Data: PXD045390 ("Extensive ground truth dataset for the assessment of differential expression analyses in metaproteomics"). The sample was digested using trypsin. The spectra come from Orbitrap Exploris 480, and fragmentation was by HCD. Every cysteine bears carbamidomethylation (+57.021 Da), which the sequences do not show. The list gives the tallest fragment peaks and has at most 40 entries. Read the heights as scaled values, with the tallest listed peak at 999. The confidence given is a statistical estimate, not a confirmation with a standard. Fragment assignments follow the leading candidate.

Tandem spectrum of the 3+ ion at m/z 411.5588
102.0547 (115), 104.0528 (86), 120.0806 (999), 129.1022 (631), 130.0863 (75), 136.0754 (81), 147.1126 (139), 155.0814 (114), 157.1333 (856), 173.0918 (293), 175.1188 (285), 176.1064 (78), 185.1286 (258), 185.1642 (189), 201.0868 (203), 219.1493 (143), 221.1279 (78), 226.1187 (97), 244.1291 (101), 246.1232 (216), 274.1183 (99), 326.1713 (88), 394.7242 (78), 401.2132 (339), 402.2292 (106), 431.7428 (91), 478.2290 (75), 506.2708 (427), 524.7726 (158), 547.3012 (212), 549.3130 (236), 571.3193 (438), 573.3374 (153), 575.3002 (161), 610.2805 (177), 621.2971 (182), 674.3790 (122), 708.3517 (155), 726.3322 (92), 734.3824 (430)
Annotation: y1 = 175.1188, y3 = 401.2132, y5 = 571.3193, y6 = 734.3824, y7^2+ = 431.7428, y9^2+ = 524.7726, b2 = 185.1286, a2 = 157.1333, int(ADKY) = 478.2290, immonium E = 102.0547, immonium Y = 136.0754
Ranked matches:
  ALADKYGLPER (prob. 0.99)
Mods: none
Calculated monoisotopic mass: 1231.6561 Da
Precursor error: -1.2 ppm
Bonds covered: 6 of 10
Neutral mass: 1231.655 Da